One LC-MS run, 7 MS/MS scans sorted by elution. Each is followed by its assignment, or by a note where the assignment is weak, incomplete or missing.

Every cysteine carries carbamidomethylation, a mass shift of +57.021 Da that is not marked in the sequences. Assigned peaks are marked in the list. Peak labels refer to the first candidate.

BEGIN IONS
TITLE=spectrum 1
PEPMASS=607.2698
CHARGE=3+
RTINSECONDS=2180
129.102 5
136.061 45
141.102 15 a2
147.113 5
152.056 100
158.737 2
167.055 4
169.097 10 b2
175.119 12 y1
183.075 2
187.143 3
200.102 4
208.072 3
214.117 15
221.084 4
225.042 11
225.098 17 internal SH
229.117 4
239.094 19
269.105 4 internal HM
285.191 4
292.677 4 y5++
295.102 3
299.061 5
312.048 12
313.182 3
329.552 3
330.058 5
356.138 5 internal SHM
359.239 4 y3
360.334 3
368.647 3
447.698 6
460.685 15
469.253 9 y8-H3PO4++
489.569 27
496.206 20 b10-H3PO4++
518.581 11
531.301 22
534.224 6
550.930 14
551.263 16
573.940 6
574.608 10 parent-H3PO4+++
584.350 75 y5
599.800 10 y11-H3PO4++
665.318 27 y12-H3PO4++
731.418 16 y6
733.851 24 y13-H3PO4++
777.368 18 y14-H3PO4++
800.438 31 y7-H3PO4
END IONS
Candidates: {"APSHMSSSHS[+79.9663]FPQLAR": "highly likely"}
Mods: phosphorylation on S10 | Calculated monoisotopic mass: 1818.7873 Da | Precursor mass error: +0.2 ppm | Taxon: Homo sapiens | Order taken from the database: A1-P2, S3-S10, P12-Q13, L14-A15

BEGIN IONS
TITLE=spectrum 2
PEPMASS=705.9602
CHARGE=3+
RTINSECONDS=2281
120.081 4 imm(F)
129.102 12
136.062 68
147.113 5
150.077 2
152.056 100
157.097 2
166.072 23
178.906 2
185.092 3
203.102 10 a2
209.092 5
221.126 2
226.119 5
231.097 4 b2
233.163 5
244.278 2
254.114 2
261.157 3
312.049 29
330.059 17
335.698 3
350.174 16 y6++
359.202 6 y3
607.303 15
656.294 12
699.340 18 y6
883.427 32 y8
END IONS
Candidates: {"TEM[+15.9949]DKSPFNS[+79.9663]PSPQDSPR": "less likely", "TEM[+15.9949]DKS[+79.9663]PFNSPSPQDSPR": "less likely"}
The peaks do not settle the modification site.

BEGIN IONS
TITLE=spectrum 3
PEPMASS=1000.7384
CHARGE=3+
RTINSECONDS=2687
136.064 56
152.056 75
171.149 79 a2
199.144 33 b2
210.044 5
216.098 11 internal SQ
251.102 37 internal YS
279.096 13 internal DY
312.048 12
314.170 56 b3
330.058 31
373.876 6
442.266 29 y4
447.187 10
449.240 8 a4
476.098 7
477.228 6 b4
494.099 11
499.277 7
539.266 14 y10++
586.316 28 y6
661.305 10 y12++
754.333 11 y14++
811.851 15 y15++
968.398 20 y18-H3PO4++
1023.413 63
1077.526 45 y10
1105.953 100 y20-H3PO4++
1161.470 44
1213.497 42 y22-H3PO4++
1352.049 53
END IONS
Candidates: {"VVDYSQFQES[+79.9663]DDADEDYGRDSGPPTK": "highly likely"}
Mods: phosphorylation on S10 | Calculated monoisotopic mass: 2999.1982 Da | Precursor mass error: -1.6 ppm | Taxon: Homo sapiens | Order taken from the database: S5-D11, A13-D14, E15-D16, Y17-D20, S21-G22, P23-K26

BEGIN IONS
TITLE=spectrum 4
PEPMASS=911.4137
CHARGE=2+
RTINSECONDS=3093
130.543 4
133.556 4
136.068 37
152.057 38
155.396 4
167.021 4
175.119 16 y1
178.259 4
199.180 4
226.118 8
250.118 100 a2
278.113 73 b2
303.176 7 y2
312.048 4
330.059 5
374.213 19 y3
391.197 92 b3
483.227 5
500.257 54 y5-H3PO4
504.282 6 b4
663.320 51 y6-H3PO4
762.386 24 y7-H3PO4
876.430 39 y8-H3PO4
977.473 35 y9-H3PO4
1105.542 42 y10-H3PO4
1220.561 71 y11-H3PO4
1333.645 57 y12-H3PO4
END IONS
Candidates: {"NYILDQTNVYGS[+79.9663]AQR": "almost certain"}
Mods: phosphorylation on S12 | Calculated monoisotopic mass: 1820.8094 Da | Precursor mass error: +1.9 ppm | Taxon: Homo sapiens | Order taken from the database: N1-Y2, D5-S12

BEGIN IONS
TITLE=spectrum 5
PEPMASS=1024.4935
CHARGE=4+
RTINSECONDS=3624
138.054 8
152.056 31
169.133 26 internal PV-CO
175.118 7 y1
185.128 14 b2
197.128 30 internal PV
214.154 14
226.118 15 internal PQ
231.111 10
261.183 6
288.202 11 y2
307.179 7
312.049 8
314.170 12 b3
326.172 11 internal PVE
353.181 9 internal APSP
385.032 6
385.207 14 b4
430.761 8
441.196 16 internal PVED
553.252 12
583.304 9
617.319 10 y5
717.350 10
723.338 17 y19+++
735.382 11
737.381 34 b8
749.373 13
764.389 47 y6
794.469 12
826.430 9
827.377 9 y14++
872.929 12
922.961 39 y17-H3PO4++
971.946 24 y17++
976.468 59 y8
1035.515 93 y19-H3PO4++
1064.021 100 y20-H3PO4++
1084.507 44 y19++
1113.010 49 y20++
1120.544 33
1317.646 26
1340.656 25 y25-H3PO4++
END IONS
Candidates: {"LAEAPSPAPTPSPTPVEDLGPQTSTSPGRLS[+79.9663]PDFAEELR": "about even", "LAEAPSPAPTPSPTPVEDLGPQTSTS[+79.9663]PGRLSPDFAEELR": "about even"}
The peaks do not settle the modification site.

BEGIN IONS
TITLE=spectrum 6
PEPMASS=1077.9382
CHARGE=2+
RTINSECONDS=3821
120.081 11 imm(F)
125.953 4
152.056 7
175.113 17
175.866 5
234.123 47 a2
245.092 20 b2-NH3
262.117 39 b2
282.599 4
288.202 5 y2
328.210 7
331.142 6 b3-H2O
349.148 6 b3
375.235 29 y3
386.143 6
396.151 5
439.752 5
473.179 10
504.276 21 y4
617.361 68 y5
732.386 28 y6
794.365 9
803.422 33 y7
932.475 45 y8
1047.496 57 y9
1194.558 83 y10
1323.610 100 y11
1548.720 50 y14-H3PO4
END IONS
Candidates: {"NFSCGS[+79.9663]VEFDEADLESLR": "almost certain"}
Mods: phosphorylation on S6 | Calculated monoisotopic mass: 2153.8613 Da | Precursor mass error: +0.3 ppm | Taxon: Homo sapiens | Order taken from the database: N1-F2, C4-V7, L17-R18

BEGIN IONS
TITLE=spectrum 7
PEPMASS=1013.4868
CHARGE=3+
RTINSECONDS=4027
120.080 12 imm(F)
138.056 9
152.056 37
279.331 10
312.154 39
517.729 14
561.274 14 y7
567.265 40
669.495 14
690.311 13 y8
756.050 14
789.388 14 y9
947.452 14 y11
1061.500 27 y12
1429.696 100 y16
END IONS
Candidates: {"S[+79.9663]PSQSSLPAVVVETFPATVNGTVEGGSGAGR": "less likely", "SPSQS[+79.9663]SLPAVVVETFPATVNGTVEGGSGAGR": "less likely", "SPSQSS[+79.9663]LPAVVVETFPATVNGTVEGGSGAGR": "less likely", "SPS[+79.9663]QSSLPAVVVETFPATVNGTVEGGSGAGR": "less likely"}
The peaks do not settle the modification site.

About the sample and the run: In terms of species, the sample is from Homo sapiens. Experimental condition: material: cancer cell line. The enzyme used for digestion was trypsin. Run on Q Exactive Plus.